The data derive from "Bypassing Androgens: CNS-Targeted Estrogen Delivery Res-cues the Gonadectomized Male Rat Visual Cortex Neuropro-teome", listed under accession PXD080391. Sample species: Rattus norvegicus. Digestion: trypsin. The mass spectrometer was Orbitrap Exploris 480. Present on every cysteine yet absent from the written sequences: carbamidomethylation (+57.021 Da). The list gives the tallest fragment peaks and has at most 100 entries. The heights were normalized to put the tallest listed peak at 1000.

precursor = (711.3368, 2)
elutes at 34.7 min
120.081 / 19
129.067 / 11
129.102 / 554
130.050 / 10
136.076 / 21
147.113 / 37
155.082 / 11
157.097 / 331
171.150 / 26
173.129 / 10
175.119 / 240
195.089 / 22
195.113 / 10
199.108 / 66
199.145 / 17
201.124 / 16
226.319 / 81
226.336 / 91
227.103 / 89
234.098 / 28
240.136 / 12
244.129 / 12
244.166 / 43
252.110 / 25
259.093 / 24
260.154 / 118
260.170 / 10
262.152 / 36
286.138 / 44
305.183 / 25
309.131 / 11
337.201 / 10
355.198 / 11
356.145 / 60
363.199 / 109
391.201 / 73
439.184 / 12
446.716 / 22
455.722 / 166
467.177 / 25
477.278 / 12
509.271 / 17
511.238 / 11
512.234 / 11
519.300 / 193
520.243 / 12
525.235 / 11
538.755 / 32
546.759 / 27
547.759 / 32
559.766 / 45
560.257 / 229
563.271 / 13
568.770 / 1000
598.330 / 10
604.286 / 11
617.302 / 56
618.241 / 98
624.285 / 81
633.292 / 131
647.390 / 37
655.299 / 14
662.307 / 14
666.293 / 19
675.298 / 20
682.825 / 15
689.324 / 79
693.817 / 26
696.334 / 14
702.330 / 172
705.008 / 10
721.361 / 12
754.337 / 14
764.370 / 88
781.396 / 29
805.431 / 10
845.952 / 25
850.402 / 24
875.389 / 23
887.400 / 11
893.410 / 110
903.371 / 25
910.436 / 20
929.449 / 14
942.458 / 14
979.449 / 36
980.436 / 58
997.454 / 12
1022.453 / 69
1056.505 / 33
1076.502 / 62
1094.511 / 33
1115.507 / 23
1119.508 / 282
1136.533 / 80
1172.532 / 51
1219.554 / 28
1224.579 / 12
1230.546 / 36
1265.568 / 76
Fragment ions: 175.119: y1 +R, 262.152: y2 +S, 363.199: y3 +T, 519.300: y4 +R, 781.396: y6 +FD, 391.201: y6²⁺, 910.436: y7 +E, 455.722: y7²⁺, 520.243: y8²⁺ +E, 1136.533: y9 +P, 568.770: y9²⁺, 1265.568: y10 +E, 633.292: y10²⁺, 682.825: y11²⁺ +V, 157.097: b2 +GV, 286.138: b3 +E, 512.234: b5 +PE, 903.371: b8 +EFD, 624.285: b11²⁺ +RTS, 617.302: y5-NH3, 764.370: y6-NH3, 893.410: y7-NH3, 446.716: y7-H2O²⁺, 1022.453: y8-NH3, 511.238: y8-H2O²⁺, 1119.508: y9-NH3, 559.766: y9-H2O²⁺, 560.257: y9-NH3²⁺, 129.102: a2, 702.330: prec-H2O²⁺, 199.108: int. EP-CO, 227.103: int. EP, 259.093: int. EE, 356.145: int. EPE, 618.241: int. PEEFD, 120.081: Imm-F
Ranking:
#1 GVEPEEFDRTSR	0.99
Modifications: none
Theoretical neutral mass: 1420.6583 Da
Bonds covered: 10 of 11
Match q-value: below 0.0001
Species: Rattus norvegicus
Residues the ladder does not order: F7-D8